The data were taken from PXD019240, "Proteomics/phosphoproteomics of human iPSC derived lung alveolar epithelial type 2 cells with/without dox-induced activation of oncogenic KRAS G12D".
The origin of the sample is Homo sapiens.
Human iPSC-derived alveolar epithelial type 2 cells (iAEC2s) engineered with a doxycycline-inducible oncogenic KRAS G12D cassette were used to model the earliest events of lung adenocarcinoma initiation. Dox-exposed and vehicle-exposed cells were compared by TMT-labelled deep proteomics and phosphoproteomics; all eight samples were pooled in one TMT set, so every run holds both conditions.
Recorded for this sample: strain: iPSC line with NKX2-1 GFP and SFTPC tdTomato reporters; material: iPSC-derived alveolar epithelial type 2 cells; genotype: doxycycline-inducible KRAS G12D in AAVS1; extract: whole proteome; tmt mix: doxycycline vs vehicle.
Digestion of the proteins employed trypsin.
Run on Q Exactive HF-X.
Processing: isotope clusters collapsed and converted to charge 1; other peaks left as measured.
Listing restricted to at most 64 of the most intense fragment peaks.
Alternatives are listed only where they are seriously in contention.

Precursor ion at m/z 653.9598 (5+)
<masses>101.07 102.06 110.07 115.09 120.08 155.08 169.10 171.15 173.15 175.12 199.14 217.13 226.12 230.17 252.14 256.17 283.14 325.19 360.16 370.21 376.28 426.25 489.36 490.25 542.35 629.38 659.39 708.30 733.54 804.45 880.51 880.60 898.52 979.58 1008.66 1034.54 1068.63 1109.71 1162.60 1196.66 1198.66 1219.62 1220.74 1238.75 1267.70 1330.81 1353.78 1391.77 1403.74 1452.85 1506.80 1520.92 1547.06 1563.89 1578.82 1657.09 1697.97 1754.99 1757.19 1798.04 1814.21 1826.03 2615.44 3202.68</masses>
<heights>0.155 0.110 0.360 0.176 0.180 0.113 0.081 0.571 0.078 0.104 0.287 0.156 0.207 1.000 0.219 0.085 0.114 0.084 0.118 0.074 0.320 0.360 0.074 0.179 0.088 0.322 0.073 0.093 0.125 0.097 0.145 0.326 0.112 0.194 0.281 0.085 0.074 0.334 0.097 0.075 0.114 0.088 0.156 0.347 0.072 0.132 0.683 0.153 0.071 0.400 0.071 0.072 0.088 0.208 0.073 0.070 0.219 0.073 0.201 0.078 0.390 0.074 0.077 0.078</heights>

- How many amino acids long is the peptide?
  Its length is 23 residues.

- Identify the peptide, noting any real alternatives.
  #1 VVGNPFDSK(tmt)TEQGPQVDETQFK(tmt)K(tmt) [99%]

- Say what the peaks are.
  376.28 is y1; 733.54 is y2; 880.60 is y3; 1008.66 is y4; 1109.71 is y5; 1238.75 is y6; 1353.78 is y7; 1452.85 is y8; 199.14 is b2; 256.17 is b3; 370.21 is b4; 1403.74 is b11; 1220.74 is y6-H2O; 1563.89 is y9-NH3; 171.15 is a2; 283.14 is int. QGP; 325.19 is int. PQV; 360.16 is int. PFD; 804.45 is int. PFDSK(tmt); 101.07 is imm(Q); 102.06 is imm(E); 120.08 is imm(F); 230.17 is cleaved tag

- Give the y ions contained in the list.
  y1, y2, y3, y4, y5, y6, y7 and y8.

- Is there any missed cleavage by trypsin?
  2: after K9 and K22.